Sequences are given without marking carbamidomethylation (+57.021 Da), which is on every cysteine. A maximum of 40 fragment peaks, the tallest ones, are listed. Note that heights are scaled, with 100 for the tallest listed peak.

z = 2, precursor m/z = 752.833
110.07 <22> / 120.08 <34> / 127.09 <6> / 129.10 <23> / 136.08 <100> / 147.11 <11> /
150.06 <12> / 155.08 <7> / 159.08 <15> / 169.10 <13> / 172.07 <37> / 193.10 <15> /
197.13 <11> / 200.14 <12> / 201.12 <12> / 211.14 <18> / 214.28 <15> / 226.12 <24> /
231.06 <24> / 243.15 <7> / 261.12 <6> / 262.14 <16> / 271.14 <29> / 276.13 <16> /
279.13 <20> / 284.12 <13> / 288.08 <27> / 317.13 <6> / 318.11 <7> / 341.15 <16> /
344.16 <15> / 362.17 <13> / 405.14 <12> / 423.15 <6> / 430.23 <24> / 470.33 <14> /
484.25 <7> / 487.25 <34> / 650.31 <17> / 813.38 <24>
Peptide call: DDGYQIYYGPADK
Confidence in the match: 99%
Mods: none | Calculated monoisotopic mass: 1503.6518 Da | Intensity explained: 48% | Bond coverage: 8 of 12 | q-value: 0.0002 | From protein: Pleiotropic ABC efflux transporter of multiple drugs (PDR5, P33302) | Species: Saccharomyces cerevisiae | Precursor neutral mass: 1503.651 Da | Residues the ladder does not order: Y4-I6, P10-A11
Assignments:
110.07 <22> (?) / 120.08 <34> (?) / 127.09 <6> (?) / 129.10 <23> (y1-H2O) / 136.08 <100> (Y immonium) / 147.11 <11> (y1) /
150.06 <12> (?) / 155.08 <7> (?) / 159.08 <15> (?) / 169.10 <13> (?) / 172.07 <37> (?) / 193.10 <15> (?) /
197.13 <11> (?) / 200.14 <12> (?) / 201.12 <12> (?) / 211.14 <18> (?) / 214.28 <15> (?) / 226.12 <24> (int GPA) /
231.06 <24> (b2) / 243.15 <7> (?) / 261.12 <6> (?) / 262.14 <16> (y2) / 271.14 <29> (?) / 276.13 <16> (?) /
279.13 <20> (?) / 284.12 <13> (int PAD) / 288.08 <27> (b3) / 317.13 <6> (?) / 318.11 <7> (?) / 341.15 <16> (int GPAD) /
344.16 <15> (?) / 362.17 <13> (?) / 405.14 <12> (?) / 423.15 <6> (?) / 430.23 <24> (y4) / 470.33 <14> (?) /
484.25 <7> (?) / 487.25 <34> (y5) / 650.31 <17> (y6) / 813.38 <24> (y7)

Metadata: Biological source: Saccharomyces cerevisiae. Proteolysis: trypsin. Spectra from Q Exactive HF.